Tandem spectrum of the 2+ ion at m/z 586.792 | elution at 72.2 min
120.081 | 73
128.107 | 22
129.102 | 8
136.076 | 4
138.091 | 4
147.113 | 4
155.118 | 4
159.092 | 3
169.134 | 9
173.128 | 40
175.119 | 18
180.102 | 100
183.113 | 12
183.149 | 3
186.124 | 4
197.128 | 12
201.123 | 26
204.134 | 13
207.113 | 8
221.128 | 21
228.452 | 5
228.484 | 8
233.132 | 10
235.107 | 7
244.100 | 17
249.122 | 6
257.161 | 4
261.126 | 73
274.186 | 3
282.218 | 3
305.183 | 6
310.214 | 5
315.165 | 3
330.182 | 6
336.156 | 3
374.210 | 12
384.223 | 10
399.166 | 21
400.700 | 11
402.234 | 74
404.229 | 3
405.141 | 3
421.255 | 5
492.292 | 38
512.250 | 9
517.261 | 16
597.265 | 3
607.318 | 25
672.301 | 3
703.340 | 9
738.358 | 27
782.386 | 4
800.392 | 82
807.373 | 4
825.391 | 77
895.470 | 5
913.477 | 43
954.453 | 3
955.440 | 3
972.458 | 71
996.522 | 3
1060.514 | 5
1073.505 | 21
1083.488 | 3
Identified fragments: 825.391 is y7; 120.081 is imm(F); 972.458 is y8; 173.128 is a2; 492.292 is y4; 738.358 is y6; 201.123 is b2; 607.318 is y5; 221.128 is TF-28 internal; 1073.505 is y9; 175.119 is y1; 183.113 is b2-18; 207.113 is FS-28 internal; 235.107 is FS internal; 330.182 is b3-18; 249.122 is TF internal; 421.255 is y3; 257.161 is y2-17; 807.373 is y7-18; 955.440 is y8-17; 954.453 is y8-18; 404.229 is y3-17; 405.141 is SMDA internal; 274.186 is y2; 336.156 is TFS internal
Top candidate: VTFSMDAFVR [very high, 99%]
PTMs: none
Formula: C53H81N13O15S
Explained intensity: 44%
Cleavages seen: 9 of 9
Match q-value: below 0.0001
Order not shown by the fragments: none
Another precursor seems to contribute: IM[Oxidation]LPWDPTGK [z=2] - 147.113 is y1; 204.134 is y2; 261.126 is b2; 305.183 is y3; 374.210 is b3; 402.234 is y4; 517.261 is y5; 703.340 is y6; 800.392 is y7; 913.477 is y8; 1060.514 is y9

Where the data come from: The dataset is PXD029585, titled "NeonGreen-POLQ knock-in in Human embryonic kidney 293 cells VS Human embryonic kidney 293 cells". Species: Homo sapiens. Sample details: strain: HEK-293T; material: nuclear extract; extract: mNeonGreen-Trap immunoprecipitation. Proteins were proteolysed with trypsin. Peptides were fragmented with HCD and the spectra were recorded on Orbitrap Exploris 480.